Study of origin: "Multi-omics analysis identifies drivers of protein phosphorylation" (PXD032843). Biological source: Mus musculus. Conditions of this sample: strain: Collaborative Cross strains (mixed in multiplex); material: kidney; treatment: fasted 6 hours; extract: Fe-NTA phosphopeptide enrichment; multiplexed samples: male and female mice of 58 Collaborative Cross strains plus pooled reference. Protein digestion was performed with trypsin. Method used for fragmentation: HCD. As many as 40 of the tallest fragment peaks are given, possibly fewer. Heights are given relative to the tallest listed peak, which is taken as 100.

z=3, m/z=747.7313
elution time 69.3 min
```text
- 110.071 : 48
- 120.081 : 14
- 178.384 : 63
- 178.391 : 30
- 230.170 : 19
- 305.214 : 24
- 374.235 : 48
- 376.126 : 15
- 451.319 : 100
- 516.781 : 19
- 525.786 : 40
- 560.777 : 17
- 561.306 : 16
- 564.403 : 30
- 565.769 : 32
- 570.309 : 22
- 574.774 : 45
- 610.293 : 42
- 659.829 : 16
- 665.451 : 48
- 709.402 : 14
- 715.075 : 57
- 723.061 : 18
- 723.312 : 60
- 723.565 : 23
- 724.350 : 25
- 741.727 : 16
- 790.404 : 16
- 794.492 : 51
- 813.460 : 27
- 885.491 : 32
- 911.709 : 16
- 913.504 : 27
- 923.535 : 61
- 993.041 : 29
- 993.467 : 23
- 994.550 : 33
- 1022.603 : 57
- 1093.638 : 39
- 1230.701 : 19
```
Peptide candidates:
1) (tmtpro)-S(ph)PQNLSHAVEETLK(tmtpro) (prob. 0.99)
Calculated monoisotopic mass: 2240.1699 Da | Mass error: +1.0 ppm | Matched intensity: 65% | Bond coverage: 9 of 13 | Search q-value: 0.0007 | Source protein: Symplekin (Sympk, Q3U2B5) | Organism: Mus musculus | Measured neutral mass: 2240.172 Da | Residues the ladder does not order: P2-S6
Annotated peaks:
- 451.319: y1
- 564.403: y2
- 665.451: y3
- 794.492: y4
- 923.535: y5
- 1022.603: y6
- 1093.638: y7
- 1230.701: y8
- 885.491: y13(2+)
- 574.774: b7(2+)
- 610.293: b8(2+)
- 659.829: b9(2+)
- 724.350: b10(2+)
- 913.504: b6-H3PO4
- 993.467: b6-H2O
- 525.786: b7-H3PO4(2+)
- 565.769: b7-H2O(2+)
- 561.306: b8-H3PO4(2+)
- 790.404: b12-H3PO4(2+)
- 715.075: parent-H3PO4(3+)
- 741.727: parent-H2O(3+)
- 110.071: H immonium
- 305.214: whole tag